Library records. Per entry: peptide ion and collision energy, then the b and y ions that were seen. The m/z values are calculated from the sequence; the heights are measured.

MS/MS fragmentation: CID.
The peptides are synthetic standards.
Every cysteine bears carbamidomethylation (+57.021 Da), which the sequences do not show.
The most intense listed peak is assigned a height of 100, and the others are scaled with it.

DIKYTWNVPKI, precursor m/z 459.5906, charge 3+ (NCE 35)
357.250   100 <y3>
404.205   91 <b6 2+>
570.361   78 <y5>
574.827   74 <y9 2+>
510.761   39 <b8 2+>
229.118   30 <b2>
285.684   17 <y5 2+>
260.197   13 <y2>
807.404   13 <b6>
621.324   11 <b5>
921.446   10 <b7>
559.287   8 <b9 2+>
378.724   7 <y6 2+>
623.335   7 <b10 2+>
311.166   3 <b5 2+>
260.642   2 <b4 2+>
429.248   2 <y7 2+>
520.277   2 <b4>
631.369   2 <y10 2+>
132.102   1 <y1>
1020.551   1 <y8>

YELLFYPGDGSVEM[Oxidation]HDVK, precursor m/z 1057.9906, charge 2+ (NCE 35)
1286.568   100 <y12>
1449.631   32 <y13>
1017.467   24 <y9>
829.413   18 <b6>
911.938   10 <y16 2+>
1596.700   10 <y14>
666.350   8 <b5>
406.197   7 <b3>
1189.515   7 <y11>
643.788   6 <y12 2+>
984.938   6 <b17 2+>
1098.514   5 <b9>
1869.800   5 <b16>
725.319   4 <y13 2+>
798.854   4 <y14 2+>
361.208   3 <y3>
519.281   3 <b4>
645.302   3 <y5>
774.345   3 <y6>
855.396   3 <y15 2+>
926.466   3 <b7>
1132.494   3 <y10>
1341.636   3 <b12>
1470.679   3 <b13>
498.267   2 <y4>
935.404   2 <b16 2+>
960.445   2 <y8>
976.459   2 <y17 2+>
983.487   2 <b8>
1242.568   2 <b11>
509.237   1 <y9 2+>

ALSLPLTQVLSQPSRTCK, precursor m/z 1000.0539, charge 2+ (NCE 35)
748.377   100 <y6>
807.935   66 <y14 2+>
1614.863   50 <y14>
963.468   49 <y8>
1076.552   43 <y9>
907.993   36 <y16 2+>
1175.620   26 <y10>
964.535   24 <y17 2+>
876.436   22 <y7>
1303.679   18 <y11>
1404.726   17 <y12>
864.477   12 <y15 2+>
652.343   10 <y11 2+>
923.556   8 <b9>
702.867   7 <y12 2+>
1591.917   7 <b15>
1123.672   5 <b11>
1517.810   5 <y13>
564.292   4 <y4>
1251.731   4 <b12>
1692.964   4 <b16>
408.191   3 <y3>
651.324   3 <y5>
696.429   3 <b7>
927.001   3 <b17 2+>
307.143   2 <y2>
595.381   2 <b6>
759.409   2 <y13 2+>
824.488   2 <b8>
1036.640   2 <b10>

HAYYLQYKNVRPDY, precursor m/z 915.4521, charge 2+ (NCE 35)
824.915   100 <b13 2+>
811.404   41 <y12 2+>
763.373   31 <y6>
1054.532   26 <y8>
718.875   25 <b11 2+>
1182.590   25 <y9>
1458.738   25 <y11>
846.923   23 <y13 2+>
1621.801   23 <y12>
1295.674   21 <y10>
776.373   20 <b6>
891.468   19 <y7>
648.314   16 <b5>
1280.642   16 <b10>
550.262   15 <y4>
1067.531   15 <b8>
939.436   14 <b7>
649.330   11 <y5>
535.230   8 <b4>
1436.743   8 <b11>
372.167   6 <b3>
394.161   4 <y3>
729.872   4 <y11 2+>
1692.838   3 <y13>
1181.574   2 <b9>
767.402   1 <b12 2+>

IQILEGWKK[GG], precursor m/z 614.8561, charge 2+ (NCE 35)
597.361   100 <b5>
987.562   80 <y7>
874.478   52 <y6>
632.351   47 <y4>
761.394   39 <y5>
242.150   36 <b2>
355.234   35 <b3>
575.330   22 <y3>
389.251   18 <y2>
468.318   18 <b4>
261.156   16 <y1>
558.314   16 <y8 2+>
840.461   15 <b7>
484.782   8 <b8 2+>
968.556   7 <b8>
654.382   6 <b6>
494.285   4 <y7 2+>
437.743   2 <y6 2+>
381.201   1 <y5 2+>
1115.621   1 <y8>